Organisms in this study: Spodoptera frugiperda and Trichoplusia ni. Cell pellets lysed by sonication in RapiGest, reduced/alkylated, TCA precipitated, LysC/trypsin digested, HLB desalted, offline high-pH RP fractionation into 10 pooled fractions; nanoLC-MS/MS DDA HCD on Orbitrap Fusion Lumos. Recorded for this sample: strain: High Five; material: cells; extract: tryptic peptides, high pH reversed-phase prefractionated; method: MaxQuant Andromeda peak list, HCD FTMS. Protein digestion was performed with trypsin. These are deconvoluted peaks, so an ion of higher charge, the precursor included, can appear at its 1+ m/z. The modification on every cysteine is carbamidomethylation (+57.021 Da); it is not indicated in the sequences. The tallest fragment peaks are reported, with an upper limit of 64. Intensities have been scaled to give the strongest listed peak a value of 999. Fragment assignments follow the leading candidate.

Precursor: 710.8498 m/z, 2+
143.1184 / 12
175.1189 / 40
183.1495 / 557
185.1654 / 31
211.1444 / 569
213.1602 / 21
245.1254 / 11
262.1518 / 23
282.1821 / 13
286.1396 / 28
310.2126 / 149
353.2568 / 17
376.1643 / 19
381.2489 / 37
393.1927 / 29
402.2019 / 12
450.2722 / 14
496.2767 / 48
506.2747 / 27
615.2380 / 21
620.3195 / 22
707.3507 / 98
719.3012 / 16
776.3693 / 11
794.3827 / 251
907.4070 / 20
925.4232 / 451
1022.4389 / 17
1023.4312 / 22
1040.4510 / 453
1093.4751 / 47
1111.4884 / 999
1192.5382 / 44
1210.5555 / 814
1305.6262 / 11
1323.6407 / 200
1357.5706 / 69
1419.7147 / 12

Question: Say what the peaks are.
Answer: y1 +R at 175.1189; y2 +S at 262.1518; y3 +M at 393.1927; y4 +I at 506.2747; y5 +N at 620.3195; y6 +S at 707.3507; y7 +S at 794.3827; y8 +M at 925.4232; y9 +D at 1040.4510; y10 +A at 1111.4884; y11 +V at 1210.5555; y12 +L at 1323.6407; b2 +PL at 211.1444; b3 +V at 310.2126; b4 +A at 381.2489; b5 +D at 496.2767; y2-17 at 245.1254; y3-17 at 376.1643; y7-18 at 776.3693; y8-18 at 907.4070; y9-18 at 1022.4389; y9-17 at 1023.4312; y10-18 at 1093.4751; y11-18 at 1192.5382; y12-18 at 1305.6262; a2 at 183.1495; a4 at 353.2568; int(LV-28) at 185.1654; int(LV) at 213.1602; int(VAD) at 286.1396

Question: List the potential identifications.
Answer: PLVADMSSNIMSR
P(correct): 99%

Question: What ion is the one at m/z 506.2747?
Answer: The peak at m/z 506.2747 is assigned to y4, which represents the last 4 residues (IMSR), charge 1+.

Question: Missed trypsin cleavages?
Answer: No missed cleavages.

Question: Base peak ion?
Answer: The peak at m/z 1111.4884 is the ion y10, which here means the last 10 residues (ADMSSNIMSR), charge 1+.

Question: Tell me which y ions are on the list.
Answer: y1, y2, y3, y4, y5, y6, y7, y8, y9, y10, y11 and y12.